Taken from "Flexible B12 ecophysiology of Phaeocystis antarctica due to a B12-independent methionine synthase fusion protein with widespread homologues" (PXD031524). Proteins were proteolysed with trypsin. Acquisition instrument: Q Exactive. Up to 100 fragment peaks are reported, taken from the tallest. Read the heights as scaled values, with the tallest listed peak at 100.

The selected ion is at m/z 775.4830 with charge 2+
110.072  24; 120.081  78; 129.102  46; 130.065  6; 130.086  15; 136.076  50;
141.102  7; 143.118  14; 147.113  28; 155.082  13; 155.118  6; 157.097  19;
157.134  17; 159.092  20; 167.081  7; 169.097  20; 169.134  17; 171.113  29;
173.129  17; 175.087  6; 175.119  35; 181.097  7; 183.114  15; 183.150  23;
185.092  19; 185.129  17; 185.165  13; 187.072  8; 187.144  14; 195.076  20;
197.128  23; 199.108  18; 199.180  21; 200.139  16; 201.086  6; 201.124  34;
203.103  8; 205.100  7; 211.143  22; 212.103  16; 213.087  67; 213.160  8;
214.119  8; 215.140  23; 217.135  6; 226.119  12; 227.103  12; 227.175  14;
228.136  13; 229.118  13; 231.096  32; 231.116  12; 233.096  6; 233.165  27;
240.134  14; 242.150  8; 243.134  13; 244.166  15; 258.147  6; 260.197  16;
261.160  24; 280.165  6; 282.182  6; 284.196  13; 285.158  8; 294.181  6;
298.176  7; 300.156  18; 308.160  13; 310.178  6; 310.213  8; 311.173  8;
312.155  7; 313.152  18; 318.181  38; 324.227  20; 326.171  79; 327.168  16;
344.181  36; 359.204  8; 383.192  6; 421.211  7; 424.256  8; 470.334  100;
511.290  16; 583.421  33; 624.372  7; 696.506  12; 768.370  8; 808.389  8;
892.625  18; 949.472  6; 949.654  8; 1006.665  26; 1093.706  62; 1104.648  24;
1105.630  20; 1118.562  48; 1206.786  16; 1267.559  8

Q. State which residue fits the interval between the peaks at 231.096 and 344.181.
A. Observed difference: 113.085. Matching residue: leucine or isoleucine (L/I). Residue mass: 113.084.

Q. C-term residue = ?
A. Lysine, written K.

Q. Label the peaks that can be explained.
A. y1+ (147.113); y2+ (260.197); y4+ (470.334); y5+ (583.421); y6+ (696.506); y8+ (892.625); y9+ (949.654); y10+ (1006.665); y11+ (1093.706); y12+ (1206.786); b2+ (231.096); b3+ (344.181); y1-H2O+ (129.102); y1-NH3+ (130.086); b2-H2O+ (213.087); b3-H2O+ (326.171); a2+ (203.103); internal GGP (212.103); internal ISG-H2O (240.134); internal ISG (258.147); internal PVI (310.213); internal GGPV (311.173); internal ILP (324.227)

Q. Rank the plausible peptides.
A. ETLISGGPVILPLLK (prob. 0.99)

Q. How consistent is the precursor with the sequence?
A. That is an error of +1.5 ppm, since the calculated m/z is 775.4818.